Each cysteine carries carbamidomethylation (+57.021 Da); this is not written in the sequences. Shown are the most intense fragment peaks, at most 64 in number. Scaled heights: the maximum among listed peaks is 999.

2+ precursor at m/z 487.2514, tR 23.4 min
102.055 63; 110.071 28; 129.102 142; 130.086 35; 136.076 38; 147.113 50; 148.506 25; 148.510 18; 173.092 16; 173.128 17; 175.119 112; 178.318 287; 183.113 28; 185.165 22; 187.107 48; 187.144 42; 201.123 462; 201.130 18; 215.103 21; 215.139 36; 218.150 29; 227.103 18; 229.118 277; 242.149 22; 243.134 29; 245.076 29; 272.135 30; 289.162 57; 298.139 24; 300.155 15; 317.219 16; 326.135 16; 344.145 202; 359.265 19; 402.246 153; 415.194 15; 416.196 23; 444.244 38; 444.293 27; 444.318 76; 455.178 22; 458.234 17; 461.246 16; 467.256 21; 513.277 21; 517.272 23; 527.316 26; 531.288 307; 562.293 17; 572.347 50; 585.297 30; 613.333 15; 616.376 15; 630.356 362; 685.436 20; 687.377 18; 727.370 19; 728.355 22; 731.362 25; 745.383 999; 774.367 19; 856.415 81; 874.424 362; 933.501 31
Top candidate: VEDVELNR, probability 50%; or VEDVEINR, probability 50%
The I/L forms fit the peaks equally well.
Assigned peaks, assuming the first: 102.055: E immonium, 175.119: y1, 187.107: DV-CO internal, 201.123: a2, 215.103: DV internal, 215.139: EL-CO internal, 229.118: b2, 243.134: EL internal, 245.076: ED internal, 272.135: y2-NH3, 289.162: y2, 326.135: b3-H2O, 344.145: b3, 402.246: y3, 513.277: y4-H2O, 531.288: y4, 613.333: y5-NH3, 630.356: y5, 727.370: y6-H2O, 728.355: y6-NH3, 745.383: y6, 856.415: y7-H2O, 874.424: y7

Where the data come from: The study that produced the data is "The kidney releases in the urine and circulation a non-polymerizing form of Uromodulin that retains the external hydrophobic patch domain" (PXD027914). Sample conditions: organism: Homo sapiens; method: Orbitrap Fusion Lumos, trypsin digest, EThcD. Peptides were generated by digestion with trypsin. The technique used to fragment the peptides was HCD.